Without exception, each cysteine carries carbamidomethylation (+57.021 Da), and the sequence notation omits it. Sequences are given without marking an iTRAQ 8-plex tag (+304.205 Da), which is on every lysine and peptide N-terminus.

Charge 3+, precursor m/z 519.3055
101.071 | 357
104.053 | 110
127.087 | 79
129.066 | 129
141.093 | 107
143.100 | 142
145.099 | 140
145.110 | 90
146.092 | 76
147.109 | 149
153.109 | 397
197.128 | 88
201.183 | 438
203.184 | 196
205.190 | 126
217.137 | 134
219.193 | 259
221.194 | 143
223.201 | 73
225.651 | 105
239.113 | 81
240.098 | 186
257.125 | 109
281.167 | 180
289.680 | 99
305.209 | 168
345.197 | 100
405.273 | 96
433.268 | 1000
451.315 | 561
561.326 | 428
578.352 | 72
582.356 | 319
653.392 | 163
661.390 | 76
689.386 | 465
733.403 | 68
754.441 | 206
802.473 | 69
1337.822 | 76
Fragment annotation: 451.315 = y1 +K, 582.356 = y2 +M, 653.392 = y3 +A, 754.441 = y4 +T, 433.268 = b1 +Q, 561.326 = b2 +Q, 689.386 = b3 +Q, 802.473 = b4 +L, 405.273 = a1, 661.390 = a3, 257.125 = internal QQ, 101.071 = Q immonium, 104.053 = M immonium, 305.209 = whole tag
Candidate peptides: {"QQQLTAMK": "99%"}
Molecular formula: C53[13C]14H118N18[15N]2O19S
Mass error: -4.3 ppm
Bonds covered: 7 of 7
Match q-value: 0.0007
Stretches of unproven order: none

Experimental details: Biological source: Homo sapiens. The sample: material: uterosacral ligament connective tissue. Protein cleavage by trypsin. The experiment used Q Exactive as its mass spectrometer.